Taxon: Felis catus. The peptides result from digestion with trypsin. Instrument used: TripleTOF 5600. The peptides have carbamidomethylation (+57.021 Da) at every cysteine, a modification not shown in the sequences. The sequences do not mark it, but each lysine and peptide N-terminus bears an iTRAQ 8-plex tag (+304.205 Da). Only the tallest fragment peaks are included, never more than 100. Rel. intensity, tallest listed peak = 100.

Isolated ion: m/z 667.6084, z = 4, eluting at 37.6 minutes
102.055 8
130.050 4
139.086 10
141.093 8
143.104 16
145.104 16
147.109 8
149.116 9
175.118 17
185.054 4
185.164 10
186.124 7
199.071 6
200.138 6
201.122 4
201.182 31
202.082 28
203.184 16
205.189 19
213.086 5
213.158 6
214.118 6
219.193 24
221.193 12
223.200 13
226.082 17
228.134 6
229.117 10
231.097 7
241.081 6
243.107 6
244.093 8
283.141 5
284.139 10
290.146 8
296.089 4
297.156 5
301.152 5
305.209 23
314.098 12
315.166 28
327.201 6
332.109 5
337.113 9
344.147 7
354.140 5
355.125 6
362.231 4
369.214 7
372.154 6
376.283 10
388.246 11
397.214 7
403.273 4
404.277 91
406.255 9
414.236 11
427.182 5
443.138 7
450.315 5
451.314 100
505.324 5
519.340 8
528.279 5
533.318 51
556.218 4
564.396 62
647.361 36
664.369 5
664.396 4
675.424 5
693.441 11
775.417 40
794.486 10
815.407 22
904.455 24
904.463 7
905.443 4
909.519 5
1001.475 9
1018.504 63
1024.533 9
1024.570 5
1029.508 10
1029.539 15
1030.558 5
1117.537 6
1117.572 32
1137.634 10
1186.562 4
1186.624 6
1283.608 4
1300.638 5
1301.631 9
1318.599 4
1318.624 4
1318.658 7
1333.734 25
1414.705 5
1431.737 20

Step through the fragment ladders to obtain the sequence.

The precursor ion (m/z 667.6084, charge 4+) has a neutral mass of 2666.404 Da.

y series from the C-terminal end, starting value H2O + H+ (19.018):
y1 451.314: +432.296 = K(+304.21)
y2 564.396: +113.082 = L/I
y3 693.441: +129.045 = E
y4 794.486: +101.045 = T
y5 909.519: +115.033 = D
y6 1024.533: +115.014 = D
y7 1137.634: +113.101 = L/I
MH+ exceeds the last y ion by 1529.78, corresponding to a gap of unknown composition

b series (read from the N-terminus; start 1.007, a proton):
b1 404.277: +403.270 = V with the terminal +304.21
b2 533.318: +129.041 = E
b3 647.361: +114.043 = N
b4 775.417: +128.056 = Q
b5 904.463: +129.046 = E
b6 1018.504: +114.041 = N
b7 1117.572: +99.068 = V
b9 1318.658: +201.086 = possibly N + S (order not shown)
b10 1431.737: +113.079 = L/I

The complement of y 1137.634 lies 99.05 from b 1431.737: V

Result: VENQENV{201.086}LVLDDTELK, incomplete where a mass is shown. L is written for L/I.

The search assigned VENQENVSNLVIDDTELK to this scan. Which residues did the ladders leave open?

SN accounts for the 201.086 gap (calc. 201.075).
Calculated mass 2666.422 Da; observed 2666.404 Da.

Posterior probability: 99%
Assignments: immonium E 102.055 | int. LV-CO 185.164 | int. NV-CO 186.124 | int. NL-CO 200.138 | int. ID-CO 201.122 | int. SN 202.082 | int. TE-H2O 213.086 | int. LV 213.158 | int. NV 214.118 | int. EN-H2O 226.082 | int. NL 228.134 | int. ID 229.117 | int. TE 231.097 | int. NQ 243.107 | int. EN 244.093 | int. SNL-H2O 297.156 | whole tag 305.209 | int. DDT-H2O 314.098 | int. SNL 315.166 | int. NLV 327.201 | int. DDT 332.109 | a1 376.283 | b1 404.277 | y1 451.314 | a2 505.324 | b2 533.318 | y2 564.396 | b3 647.361 | y3-H2O 675.424 | y3 693.441 | b4 775.417 | y4 794.486 | b5 904.463 | y5 909.519 | b6-NH3 1001.475 | b6 1018.504 | y6 1024.533 | b7 1117.572 | y7 1137.634 | b9-H2O 1300.638 | b9-NH3 1301.631 | b9 1318.658 | b10-NH3 1414.705 | b10 1431.737